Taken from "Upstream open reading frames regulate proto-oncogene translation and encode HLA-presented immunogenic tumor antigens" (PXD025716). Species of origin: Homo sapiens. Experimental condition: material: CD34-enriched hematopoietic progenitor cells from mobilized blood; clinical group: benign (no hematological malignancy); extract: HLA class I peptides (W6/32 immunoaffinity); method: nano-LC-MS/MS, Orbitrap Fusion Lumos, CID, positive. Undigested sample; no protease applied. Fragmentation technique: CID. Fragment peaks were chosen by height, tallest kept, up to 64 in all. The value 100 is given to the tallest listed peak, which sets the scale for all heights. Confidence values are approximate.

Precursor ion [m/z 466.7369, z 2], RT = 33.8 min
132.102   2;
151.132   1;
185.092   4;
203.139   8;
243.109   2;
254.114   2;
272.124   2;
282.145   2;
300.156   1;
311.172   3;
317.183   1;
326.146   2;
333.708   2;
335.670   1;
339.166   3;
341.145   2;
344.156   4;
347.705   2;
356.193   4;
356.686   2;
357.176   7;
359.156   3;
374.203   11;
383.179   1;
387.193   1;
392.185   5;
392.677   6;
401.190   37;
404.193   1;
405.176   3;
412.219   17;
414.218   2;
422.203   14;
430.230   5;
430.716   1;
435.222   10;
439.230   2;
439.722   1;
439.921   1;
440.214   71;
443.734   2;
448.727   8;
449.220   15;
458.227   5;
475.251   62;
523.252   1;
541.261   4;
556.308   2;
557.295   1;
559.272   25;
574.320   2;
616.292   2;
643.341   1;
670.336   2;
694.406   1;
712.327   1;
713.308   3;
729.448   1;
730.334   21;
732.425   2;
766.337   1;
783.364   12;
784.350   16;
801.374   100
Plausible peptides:
* SPSSVTGNAL 0.99
Modified residues: none
Molecular formula: C38H65N11O16
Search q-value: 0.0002
Source protein: Telomeric repeat-binding factor 2-interacting protein 1 (TERF2IP, Q9NYB0)
Location: 154-163
Organism: Homo sapiens
Measured neutral mass: 931.459 Da
Assignments:
- 132.102: y1
- 185.092: b2
- 203.139: y2
- 243.109: internal-GNA
- 254.114: b3-H2O
- 272.124: b3
- 300.156: y3-NH3
- 317.183: y3
- 341.145: b4-H2O
- 344.156: internal-TGNA
- 356.193: y4-H2O
- 357.176: y4-NH3
- 359.156: b4
- 374.203: y4
- 430.230: a5
- 440.214: b5-H2O
- 458.227: b5
- 475.251: y5
- 541.261: b6-H2O
- 556.308: y6-H2O
- 557.295: y6-NH3
- 559.272: b6
- 574.320: y6
- 616.292: b7
- 643.341: y7-H2O
- 712.327: b8-H2O
- 713.308: b8-NH3
- 730.334: b8
- 783.364: b9-H2O
- 784.350: b9-NH3
- 801.374: b9